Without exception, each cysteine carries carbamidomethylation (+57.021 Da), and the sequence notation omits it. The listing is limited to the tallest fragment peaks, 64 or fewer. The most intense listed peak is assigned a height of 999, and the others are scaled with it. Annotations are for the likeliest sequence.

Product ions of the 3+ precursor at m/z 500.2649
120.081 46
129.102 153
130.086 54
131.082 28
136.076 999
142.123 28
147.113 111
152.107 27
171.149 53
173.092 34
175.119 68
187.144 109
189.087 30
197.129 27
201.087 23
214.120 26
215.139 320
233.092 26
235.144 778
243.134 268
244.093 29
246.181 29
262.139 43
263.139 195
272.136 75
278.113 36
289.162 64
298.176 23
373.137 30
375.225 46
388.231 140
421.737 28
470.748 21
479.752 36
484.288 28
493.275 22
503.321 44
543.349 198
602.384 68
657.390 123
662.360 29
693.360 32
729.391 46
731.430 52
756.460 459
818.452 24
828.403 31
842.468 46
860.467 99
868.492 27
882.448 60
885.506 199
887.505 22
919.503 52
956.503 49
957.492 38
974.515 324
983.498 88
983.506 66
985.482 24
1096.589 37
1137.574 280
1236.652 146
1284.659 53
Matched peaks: 147.11 y1; 262.14 y2; 375.23 y3; 503.32 y4; 602.38 y5; 731.43 y6; 860.47 y7; 974.52 y8; 1137.57 y9; 1236.65 y10; 263.14 b2; 129.10 y1-18; 130.09 y1-17; 842.47 y7-18; 421.74 y7-18^2+; 956.50 y8-18; 957.49 y8-17; 235.14 a2; 244.09 NE internal; 278.11 YN internal; 373.14 NEE internal; 136.08 Y immonium
Suggested sequence: YVVYNEEVKIDK - confident
PTMs: none | Calculated monoisotopic mass: 1497.7715 Da | Precursor mass error: +0.9 ppm | Explained intensity: 54% | Bond coverage: 10 of 11 | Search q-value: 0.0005 | Source protein: S9 family peptidase (BKM63_04385, A0A1J7CCD4) | Residues: 94-105 | Taxon: Flavobacterium johnsoniae | Neutral mass: 1497.773 Da | Order not fixed by the main ion series: Y1-V2

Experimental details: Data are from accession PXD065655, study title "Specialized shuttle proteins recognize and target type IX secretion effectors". This sample is of Flavobacterium johnsoniae origin. Recorded for this sample: strain: CJ1827 (streptomycin-resistant derivative of ATCC 17061); material: cell lysate; medium: Casitone Yeast Extract (CYE); extract: anti-GFP co-immunoprecipitation after DSSO cross-linking. Peptides were generated by digestion with trypsin. Measurements were performed with Q Exactive Plus as the instrument. Multiply charged fragments may be listed at their singly charged m/z, since the data were charge-deconvoluted.